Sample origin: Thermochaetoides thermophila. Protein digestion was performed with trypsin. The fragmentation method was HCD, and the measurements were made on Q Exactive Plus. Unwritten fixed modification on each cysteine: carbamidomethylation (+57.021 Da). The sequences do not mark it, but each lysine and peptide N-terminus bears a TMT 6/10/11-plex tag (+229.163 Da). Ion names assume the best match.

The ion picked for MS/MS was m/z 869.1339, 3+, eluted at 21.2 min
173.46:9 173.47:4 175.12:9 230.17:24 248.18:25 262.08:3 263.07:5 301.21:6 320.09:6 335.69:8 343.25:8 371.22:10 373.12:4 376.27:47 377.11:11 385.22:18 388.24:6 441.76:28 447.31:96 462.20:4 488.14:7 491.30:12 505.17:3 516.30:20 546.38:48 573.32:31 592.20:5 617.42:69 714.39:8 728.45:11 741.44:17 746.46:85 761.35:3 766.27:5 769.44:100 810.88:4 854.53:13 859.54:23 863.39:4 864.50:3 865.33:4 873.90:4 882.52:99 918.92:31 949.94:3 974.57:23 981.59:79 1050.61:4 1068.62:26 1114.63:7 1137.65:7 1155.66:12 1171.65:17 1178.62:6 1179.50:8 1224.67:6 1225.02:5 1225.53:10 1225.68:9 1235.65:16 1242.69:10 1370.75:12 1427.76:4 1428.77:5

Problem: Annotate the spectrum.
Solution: 376.27 y1 +K | 447.31 y2 +A | 546.38 y3 +V | 617.42 y4 +A | 746.46 y5 +E | 859.54 y6 +I | 974.57 y7 +D | 1178.62 y9 +GM[Oxidation] | 1235.65 y10 +G | 301.21 b1 +A | 388.24 b2 +S | 516.30 b3 +Q | 573.32 b4 +G | 769.44 b6 +PV | 882.52 b7 +I | 981.59 b8 +V | 1068.62 b9 +S | 1155.66 b10 +S | 1242.69 b11 +S | 1370.75 b12 +Q | 1427.76 b13 +G | 728.45 y5-H2O | 1114.63 y9-CH4SO | 1171.65 y10-CH4SO | 1050.61 b9-H2O | 1137.65 b10-H2O | 1224.67 b11-H2O | 741.44 a6 | 854.53 a7 | 262.08 int(GGM[Oxidation]) | 263.07 int(M[Oxidation]D) | 320.09 int(GM[Oxidation]D) | 377.11 int(GGM[Oxidation]D) | 230.17 tag ion | 1428.77 b13 13C

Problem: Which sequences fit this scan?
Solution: ASQGPVIVSSSQGGM[Oxidation]DIEAVAK (confidence 0.99)

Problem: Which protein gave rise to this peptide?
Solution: Succinate--CoA ligase [ADP-forming] subunit beta, mitochondrial (CTHT_0005390, G0RY46, Chaetomium thermophilum), residues 603 to 624.

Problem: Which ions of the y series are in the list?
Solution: y1, y2, y3, y4, y5, y6, y7, y9 and y10.